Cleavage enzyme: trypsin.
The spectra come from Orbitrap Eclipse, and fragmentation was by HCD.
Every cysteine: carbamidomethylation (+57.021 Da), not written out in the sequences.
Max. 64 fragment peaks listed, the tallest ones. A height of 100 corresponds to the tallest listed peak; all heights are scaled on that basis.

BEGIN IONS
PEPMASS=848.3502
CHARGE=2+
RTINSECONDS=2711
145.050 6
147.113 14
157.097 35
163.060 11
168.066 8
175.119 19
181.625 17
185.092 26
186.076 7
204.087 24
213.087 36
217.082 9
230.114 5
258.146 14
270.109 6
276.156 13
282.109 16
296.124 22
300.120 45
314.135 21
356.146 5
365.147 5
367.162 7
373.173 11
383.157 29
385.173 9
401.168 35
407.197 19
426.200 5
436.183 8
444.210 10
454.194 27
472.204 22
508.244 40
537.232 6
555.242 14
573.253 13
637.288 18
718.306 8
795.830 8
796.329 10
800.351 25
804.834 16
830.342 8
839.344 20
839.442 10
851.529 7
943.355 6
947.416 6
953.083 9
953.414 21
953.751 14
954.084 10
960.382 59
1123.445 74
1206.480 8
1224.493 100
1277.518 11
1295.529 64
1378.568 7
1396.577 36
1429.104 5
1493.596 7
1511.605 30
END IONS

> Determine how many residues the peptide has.
The peptide is 14 residues long.

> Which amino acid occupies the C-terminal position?
Lysine, K.

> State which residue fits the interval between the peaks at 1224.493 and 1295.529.
Between the peaks lies a gap of 71.036, matching alanine (A), for which the residue mass is 71.037.

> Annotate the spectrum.
1224.49: y9, 1123.45: y8, 1295.53: y10, 960.38: y7, 300.12: b3, 508.24: y4, 213.09: internal PD, 1396.58: y11, 157.10: a2, 401.17: b4, 1511.61: y12, 383.16: b4-H2O, 454.19: b5-H2O, 185.09: b2, 800.35: y6, 296.12: internal PDT-H2O, 472.20: b5, 314.14: internal PDT, 839.34: precursor-H2O 2+, 407.20: y3, 637.29: y5, 282.11: b3-H2O, 804.83: y13 2+, 147.11: y1, 555.24: b6-H2O, 258.15: y2-H2O, 573.25: b6, 276.16: y2, 373.17: a4, 1277.52: y10-H2O, 796.33: y13-H2O 2+ 13C, 444.21: a5, 217.08: internal DT, 385.17: internal PDTA, 795.83: y13-H2O 2+, 718.31: b7-H2O, 1206.48: y9-H2O, 1378.57: y11-H2O, 1493.60: y12-H2O, 943.36: y7-NH3

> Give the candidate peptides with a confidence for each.
  SPDTATYCYETMEK 0.99